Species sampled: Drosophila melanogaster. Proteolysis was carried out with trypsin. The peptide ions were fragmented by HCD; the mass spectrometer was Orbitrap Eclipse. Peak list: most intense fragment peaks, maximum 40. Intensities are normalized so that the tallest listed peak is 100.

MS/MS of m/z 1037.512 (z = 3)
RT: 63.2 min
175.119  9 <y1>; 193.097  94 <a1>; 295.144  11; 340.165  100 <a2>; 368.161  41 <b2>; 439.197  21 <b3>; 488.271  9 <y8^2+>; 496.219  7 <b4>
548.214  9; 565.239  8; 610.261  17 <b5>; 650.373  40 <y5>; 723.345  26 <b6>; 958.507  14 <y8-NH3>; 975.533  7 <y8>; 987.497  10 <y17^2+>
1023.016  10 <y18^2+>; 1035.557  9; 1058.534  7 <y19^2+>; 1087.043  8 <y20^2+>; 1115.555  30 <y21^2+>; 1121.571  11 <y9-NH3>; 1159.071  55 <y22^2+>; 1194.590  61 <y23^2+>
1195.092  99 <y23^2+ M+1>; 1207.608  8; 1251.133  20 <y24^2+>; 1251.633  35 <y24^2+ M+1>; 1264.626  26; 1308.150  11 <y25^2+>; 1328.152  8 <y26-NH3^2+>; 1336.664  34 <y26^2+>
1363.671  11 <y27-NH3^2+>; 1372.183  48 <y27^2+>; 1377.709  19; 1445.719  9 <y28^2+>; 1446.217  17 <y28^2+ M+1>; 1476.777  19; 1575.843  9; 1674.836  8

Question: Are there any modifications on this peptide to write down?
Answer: Yes, it has carbamidomethylation on the N-terminus and carbamidomethylation on C18.

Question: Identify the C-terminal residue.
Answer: Arginine (R)

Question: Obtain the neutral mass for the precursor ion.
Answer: Applying (m/z − 1.00728) × 3 yields 3109.514 Da.

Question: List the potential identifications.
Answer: [+57.0215]-YFAGNLASGGAAGATSLC[+57.0215]FVYPLDFARTR
Probability: 0.90

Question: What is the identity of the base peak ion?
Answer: The peak at m/z 340.165 is a2: the first 2 residues (YF), charge 1+, minus CO.

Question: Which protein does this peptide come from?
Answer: ADP,ATP carrier protein (sesB, Q26365), residues 127 to 155.

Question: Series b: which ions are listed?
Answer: b2, b3, b4, b5 and b6.

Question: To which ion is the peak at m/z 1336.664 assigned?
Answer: The m/z 1336.664 peak is y26^2+, meaning the last 26 residues (GNLASGGAAGATSLCFVYPLDFARTR), charge 2+.